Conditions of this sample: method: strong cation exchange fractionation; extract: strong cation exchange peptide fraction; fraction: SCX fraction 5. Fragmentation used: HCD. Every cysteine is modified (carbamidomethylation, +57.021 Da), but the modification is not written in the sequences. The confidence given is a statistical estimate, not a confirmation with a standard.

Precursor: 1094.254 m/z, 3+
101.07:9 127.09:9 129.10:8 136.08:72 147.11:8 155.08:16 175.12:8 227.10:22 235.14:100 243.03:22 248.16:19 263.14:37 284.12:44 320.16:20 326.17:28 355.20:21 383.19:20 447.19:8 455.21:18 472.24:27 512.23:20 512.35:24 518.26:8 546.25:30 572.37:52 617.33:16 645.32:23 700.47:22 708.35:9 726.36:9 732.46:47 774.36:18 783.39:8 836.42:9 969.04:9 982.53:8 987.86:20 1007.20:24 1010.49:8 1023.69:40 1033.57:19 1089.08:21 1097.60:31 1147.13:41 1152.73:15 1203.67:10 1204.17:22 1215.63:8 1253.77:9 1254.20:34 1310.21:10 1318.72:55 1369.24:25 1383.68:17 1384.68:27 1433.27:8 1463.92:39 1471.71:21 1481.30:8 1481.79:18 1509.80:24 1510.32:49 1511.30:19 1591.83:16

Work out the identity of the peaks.
imm(Q)	101.07
int(GP-CO)	127.09
y1-H2O	129.10
imm(Y)	136.08
y1	147.11
int(GP)	155.08
int(PE)	227.10
a2	235.14
y2	248.16
b2	263.14
int(GPE)	284.12
b3	320.16
int(PEV)	326.17
int(GPEV)	383.19
int(YGPE)	447.19
int(PEVE)	455.21
y9^2	512.35
a5	518.26
b5	546.25
y5	572.37
a6	617.33
b6	645.32
y6	700.47
y13^2	732.46
b7	774.36
y17^2	969.04
y9	1023.69
y18^2	1033.57
y19-NH3^2	1089.08
y19^2	1097.60
y20^2	1147.13
y10	1152.73
y21^2	1203.67
y21^2 isotope	1204.17
b11	1215.63
y11	1253.77
y22^2	1254.20
y23-NH3^2	1310.21
y23^2	1318.72
y13	1463.92
y26^2	1481.30
y26^2 isotope	1481.79
y27^2	1509.80

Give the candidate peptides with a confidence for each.
VYGPEVETIVQEEDTQPLTEPIIKPVKTK - firm, 99%

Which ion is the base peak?
m/z: 235.14 | Ion: a2 | Description: the first 2 residues (VY), charge 1+, minus CO